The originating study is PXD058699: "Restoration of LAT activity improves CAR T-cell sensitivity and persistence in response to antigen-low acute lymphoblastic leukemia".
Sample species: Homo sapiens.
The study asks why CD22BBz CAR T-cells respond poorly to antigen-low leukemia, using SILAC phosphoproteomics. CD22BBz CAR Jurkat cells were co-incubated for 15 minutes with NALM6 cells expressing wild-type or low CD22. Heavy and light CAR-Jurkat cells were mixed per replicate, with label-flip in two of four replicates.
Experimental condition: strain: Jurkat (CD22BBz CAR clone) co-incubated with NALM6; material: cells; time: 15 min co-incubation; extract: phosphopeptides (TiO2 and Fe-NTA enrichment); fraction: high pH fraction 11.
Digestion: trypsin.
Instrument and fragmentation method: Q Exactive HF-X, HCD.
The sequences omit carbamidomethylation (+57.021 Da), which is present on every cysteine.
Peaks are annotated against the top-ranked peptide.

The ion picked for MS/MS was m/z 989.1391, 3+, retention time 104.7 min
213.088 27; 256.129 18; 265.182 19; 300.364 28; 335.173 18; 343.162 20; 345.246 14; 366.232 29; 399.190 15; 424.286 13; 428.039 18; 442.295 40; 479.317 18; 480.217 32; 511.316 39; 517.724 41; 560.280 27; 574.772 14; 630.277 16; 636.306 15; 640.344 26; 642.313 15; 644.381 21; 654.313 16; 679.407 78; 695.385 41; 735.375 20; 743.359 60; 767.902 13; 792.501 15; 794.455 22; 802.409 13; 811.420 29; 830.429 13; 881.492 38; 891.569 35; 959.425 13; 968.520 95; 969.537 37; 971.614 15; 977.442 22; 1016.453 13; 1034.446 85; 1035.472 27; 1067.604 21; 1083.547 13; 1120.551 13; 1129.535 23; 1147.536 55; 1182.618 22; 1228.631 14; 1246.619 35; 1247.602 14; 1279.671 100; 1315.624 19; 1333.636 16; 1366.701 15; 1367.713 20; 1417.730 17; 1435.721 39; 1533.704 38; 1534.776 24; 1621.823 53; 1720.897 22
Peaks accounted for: y2 (265.182) | y3 (366.232) | y4 (479.317) | y6 (695.385) | y7 (794.455) | y8 (881.492) | y9 (968.520) | y10 (1067.604) | y11 (1182.618) | y12 (1279.671) | y12^2+ (640.344) | y14 (1533.704) | y24^2+ (1247.602) | b3 (256.129) | b7 (630.277) | b8 (743.359) | b10 (977.442) | b11 (1034.446) | b12 (1147.536) | b13 (1246.619) | b14 (1333.636) | y14-98 (1435.721) | y15-98 (1534.776) | y15-98^2+ (767.902) | y16-98 (1621.823) | y16-98^2+ (811.420) | y17-98 (1720.897) | b10-18 (959.425) | b11-18 (1016.453) | b12-18 (1129.535) | b14-18 (1315.624) | internal-PD (213.088) | internal-PDVS (399.190)
Peptide candidates: {"TPGESSAISM[Oxidation]GIVSVSS[Phospho]PDVSSVSELTNK[Label:2H(4)]": "60%", "TPGESSAISM[Oxidation]GIVSVS[Phospho]SPDVSSVSELTNK[Label:2H(4)]": "40%"}
The doubt is over which residue is modified.
From protein: E3 ubiquitin-protein ligase HECTD1 (HECTD1, Q9ULT8) | Position in protein: 1472-1500 | Protein's organism: Homo sapiens